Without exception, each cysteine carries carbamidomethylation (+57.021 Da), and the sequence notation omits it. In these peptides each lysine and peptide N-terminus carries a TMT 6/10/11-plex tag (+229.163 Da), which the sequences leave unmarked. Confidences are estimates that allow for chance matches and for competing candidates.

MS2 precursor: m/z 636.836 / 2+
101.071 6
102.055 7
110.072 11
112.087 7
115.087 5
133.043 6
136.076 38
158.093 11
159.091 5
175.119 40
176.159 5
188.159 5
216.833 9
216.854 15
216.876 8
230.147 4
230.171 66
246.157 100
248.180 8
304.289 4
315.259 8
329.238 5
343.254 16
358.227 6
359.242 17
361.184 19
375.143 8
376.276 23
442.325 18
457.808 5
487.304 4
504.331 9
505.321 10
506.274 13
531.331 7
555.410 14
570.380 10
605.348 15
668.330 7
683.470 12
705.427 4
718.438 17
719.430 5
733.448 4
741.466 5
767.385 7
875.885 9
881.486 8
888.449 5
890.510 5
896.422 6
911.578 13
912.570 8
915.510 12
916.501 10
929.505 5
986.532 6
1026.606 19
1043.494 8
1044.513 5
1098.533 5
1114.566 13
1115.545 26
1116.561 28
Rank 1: FEVLYCGR (0.99)
Molecular formula: C55[13C]4H90N13[15N]O15S | Calculated mass: 1271.6535 Da | Share of listed intensity explained: 32% | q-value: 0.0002 | Protein match: TBC1 domain family member 4 (Tbc1d4, D3ZGN0) | Residues: 202-209 | Protein's organism: Rattus norvegicus | Residues the ladder does not order: C6-G7
Matched peaks: 230.171 tag ion | 175.119 y1 | 136.076 immonium Y | 718.438 b4 | 605.348 b3 | 506.274 b2 | 158.093 y1-NH3 | 375.143 y3-NH3 | 881.486 b5 | 102.055 immonium E | 112.087 immonium R-NH3 | 668.330 y5 | 767.385 y6 | 896.422 y7 | 133.043 immonium C(cam) | 1098.533 b7

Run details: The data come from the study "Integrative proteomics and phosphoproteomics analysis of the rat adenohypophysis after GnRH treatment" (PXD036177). The origin of the sample is Rattus norvegicus. Proteolysis: trypsin. Acquisition: HCD on Q Exactive HF.